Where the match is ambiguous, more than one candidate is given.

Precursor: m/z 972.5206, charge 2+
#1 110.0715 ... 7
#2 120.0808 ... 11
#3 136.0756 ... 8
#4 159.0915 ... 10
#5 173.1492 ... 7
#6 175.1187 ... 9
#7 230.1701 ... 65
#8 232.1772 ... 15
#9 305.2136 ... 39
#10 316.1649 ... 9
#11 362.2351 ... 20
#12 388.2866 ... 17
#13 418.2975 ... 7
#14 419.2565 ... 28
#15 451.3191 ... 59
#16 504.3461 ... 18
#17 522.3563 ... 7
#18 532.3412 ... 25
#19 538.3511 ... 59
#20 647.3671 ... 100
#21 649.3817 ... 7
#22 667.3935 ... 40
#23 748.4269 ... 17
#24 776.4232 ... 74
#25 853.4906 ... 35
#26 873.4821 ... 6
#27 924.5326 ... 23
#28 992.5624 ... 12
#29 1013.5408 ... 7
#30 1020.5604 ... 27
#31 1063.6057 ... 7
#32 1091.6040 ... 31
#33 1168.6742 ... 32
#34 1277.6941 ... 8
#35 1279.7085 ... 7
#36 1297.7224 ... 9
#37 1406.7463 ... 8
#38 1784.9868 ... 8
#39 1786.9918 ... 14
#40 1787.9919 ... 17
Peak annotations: 451.3191: y1; 538.3511: y2; 667.3935: y3; 362.2351: b1; 419.2565: b2; 532.3412: b3; 647.3671: b4; 649.3817: y3-H2O; 504.3461: a3; 316.1649: internal PFA; 120.0808: imm(F); 159.0915: imm(W); 305.2136: intact tag
Likeliest peptide: [TMTpro]-GGIDEPFAWESK[TMTpro]
ID confidence: 99%
Next best: none found
Elemental formula: C77[13C]14H136N16[15N]4O26 | Bond coverage: 7 of 11 | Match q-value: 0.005 | Precursor neutral mass: 1943.027 Da | Order taken from the database: E5-W9

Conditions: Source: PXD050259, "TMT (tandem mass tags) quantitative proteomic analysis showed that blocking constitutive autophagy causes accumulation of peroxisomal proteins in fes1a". Origin (species): Arabidopsis thaliana. Conditions of this sample: material: seedlings; medium: MS solid medium. Enzyme: trypsin. Measured on Q Exactive HF (HCD).